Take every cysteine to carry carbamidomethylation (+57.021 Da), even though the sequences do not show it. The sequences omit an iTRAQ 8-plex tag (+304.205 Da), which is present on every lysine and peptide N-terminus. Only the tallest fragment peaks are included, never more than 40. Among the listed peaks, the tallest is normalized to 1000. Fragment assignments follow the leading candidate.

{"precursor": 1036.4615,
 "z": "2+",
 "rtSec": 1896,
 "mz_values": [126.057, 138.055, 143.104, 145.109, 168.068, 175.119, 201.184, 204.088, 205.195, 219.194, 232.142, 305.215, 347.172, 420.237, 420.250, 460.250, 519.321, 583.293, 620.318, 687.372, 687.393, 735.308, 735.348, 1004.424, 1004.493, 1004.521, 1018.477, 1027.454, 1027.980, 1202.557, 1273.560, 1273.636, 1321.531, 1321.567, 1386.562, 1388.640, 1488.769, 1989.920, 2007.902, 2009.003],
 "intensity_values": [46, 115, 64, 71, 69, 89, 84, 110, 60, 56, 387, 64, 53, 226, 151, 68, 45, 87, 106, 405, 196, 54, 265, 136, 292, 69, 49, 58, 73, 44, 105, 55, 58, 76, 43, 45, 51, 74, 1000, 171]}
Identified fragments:
175.119,y1
232.142,y2
305.215,whole tag
347.172,y3
420.237,b1
460.250,y4
620.318,b3
687.372,y7
735.348,b4
1004.493,y10
1027.454,precursor-H2O++
Ranking:
1) DAEDAM(+15.99)DAMDGAVLDGR	0.98
Elemental formula: C75[13C]7H134N23[15N]O34S2
Error: -2.7 ppm
Share of listed intensity explained: 38%
Bonds covered: 9 of 16
From protein: Serine/arginine-rich splicing factor 2 (SRSF2, A0ABI7Z0P2)
Species: Felis catus
Precursor neutral mass: 2070.908 Da
Residues the ladder does not order: A2-E3, A5-D7, A8-D10, G11-V13

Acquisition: The sample material stems from Felis catus. Sample conditions: time: 7 days post-infection. The protease here was trypsin. Acquisition instrument: TripleTOF 5600.